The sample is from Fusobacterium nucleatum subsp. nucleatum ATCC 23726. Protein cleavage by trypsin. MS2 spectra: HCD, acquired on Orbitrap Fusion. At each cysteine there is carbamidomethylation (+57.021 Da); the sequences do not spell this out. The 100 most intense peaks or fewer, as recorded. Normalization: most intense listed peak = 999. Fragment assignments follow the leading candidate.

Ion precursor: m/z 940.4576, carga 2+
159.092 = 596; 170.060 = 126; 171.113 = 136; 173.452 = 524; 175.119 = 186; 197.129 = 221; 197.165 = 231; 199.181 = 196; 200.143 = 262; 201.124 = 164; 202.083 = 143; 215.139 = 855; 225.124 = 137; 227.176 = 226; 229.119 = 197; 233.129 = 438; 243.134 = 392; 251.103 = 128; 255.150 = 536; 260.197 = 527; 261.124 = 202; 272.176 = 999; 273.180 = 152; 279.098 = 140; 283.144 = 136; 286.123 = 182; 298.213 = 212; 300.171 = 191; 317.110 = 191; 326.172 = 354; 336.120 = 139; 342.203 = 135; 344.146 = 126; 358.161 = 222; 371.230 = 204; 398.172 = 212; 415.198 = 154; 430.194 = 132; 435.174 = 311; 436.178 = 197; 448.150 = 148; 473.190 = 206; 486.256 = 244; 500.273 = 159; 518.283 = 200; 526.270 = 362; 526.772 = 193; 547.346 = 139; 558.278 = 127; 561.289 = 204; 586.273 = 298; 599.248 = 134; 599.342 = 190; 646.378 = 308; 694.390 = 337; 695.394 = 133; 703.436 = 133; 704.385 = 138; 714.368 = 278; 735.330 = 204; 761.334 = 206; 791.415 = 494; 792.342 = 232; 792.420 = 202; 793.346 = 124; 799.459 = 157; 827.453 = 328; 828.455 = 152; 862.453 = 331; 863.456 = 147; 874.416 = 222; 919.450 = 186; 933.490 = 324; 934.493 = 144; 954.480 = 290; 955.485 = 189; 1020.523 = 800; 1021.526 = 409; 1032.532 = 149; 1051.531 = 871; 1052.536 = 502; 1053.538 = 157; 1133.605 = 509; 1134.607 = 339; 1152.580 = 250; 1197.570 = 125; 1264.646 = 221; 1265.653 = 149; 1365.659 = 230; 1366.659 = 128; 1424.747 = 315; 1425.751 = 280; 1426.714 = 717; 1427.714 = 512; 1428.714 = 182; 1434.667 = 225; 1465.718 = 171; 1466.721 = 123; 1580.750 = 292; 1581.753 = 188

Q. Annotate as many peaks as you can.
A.
y(2) +LK: 260.197
y(4) +EE: 518.283
y(5) +K: 646.378
y(7) +SE: 862.453
y(8) +A: 933.490
y(9) +S: 1020.523
y(10) +L: 1133.605
y(11) +M: 1264.646
y(13) +SN: 1465.718
y(14) +D: 1580.750
b(2) +WL: 300.171
b(3) +D: 415.198
y(3)-H2O: 371.230
y(4)-H2O: 500.273
b(5)-NH3: 599.248
a(2): 272.176
internal DSN: 317.110
internal LDSN: 430.194
internal DSNM: 448.150
imm. W: 159.092
a(2) isotope: 273.180
y(7) isotope: 863.456
y(8) isotope: 934.493
y(9) isotope: 1021.526
y(10) isotope: 1134.607
y(11) isotope: 1265.653
y(13) isotope: 1466.721
y(14) isotope: 1581.753

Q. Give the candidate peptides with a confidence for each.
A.
1. WLDSNMLSASEKEELK 99%

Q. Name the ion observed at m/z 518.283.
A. You are looking at y(4) at m/z 518.283, which corresponds to the last 4 residues (EELK), charge 1+.

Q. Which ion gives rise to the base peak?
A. The peak at m/z 272.176 is the ion a(2), which here means the first 2 residues (WL), charge 1+, minus CO.

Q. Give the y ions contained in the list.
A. y2, y4, y5, y7, y8, y9, y10, y11, y13 and y14.